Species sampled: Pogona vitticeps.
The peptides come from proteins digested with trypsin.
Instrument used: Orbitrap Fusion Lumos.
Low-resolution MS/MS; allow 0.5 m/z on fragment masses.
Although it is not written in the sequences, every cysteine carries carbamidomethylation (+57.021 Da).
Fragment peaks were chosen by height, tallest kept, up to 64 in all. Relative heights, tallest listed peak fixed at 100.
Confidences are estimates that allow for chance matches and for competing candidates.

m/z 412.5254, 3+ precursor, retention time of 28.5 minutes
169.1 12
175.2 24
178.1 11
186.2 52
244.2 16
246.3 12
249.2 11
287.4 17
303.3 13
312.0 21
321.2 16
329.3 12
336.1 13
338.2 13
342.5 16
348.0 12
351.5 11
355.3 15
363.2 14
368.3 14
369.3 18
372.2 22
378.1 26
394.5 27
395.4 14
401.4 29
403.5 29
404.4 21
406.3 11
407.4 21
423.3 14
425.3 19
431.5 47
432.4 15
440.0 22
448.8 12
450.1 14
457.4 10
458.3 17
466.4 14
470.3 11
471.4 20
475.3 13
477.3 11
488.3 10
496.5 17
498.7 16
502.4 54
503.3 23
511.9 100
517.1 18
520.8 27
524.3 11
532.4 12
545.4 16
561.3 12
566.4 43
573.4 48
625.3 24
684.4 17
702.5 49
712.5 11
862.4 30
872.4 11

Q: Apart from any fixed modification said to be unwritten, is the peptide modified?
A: No modifications to list.

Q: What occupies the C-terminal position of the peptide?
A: Arginine, i.e. R.

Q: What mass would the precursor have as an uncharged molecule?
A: Result 1234.554 Da; calc: (m/z − 1.00728) × 3.

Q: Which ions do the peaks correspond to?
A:
175.2 → y_1
186.2 → a_2
287.4 → y_5^2
303.3 → y_2
431.5 → y_3 or y_7^2
502.4 → y_4
503.3 → y_4 M+1
511.9 → y_8^2
561.3 → y_9^2
573.4 → y_5
702.5 → y_6
862.4 → y_7

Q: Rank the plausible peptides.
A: NVCCEAAQKR [99%]

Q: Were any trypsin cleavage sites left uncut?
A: 1 altogether: after K9.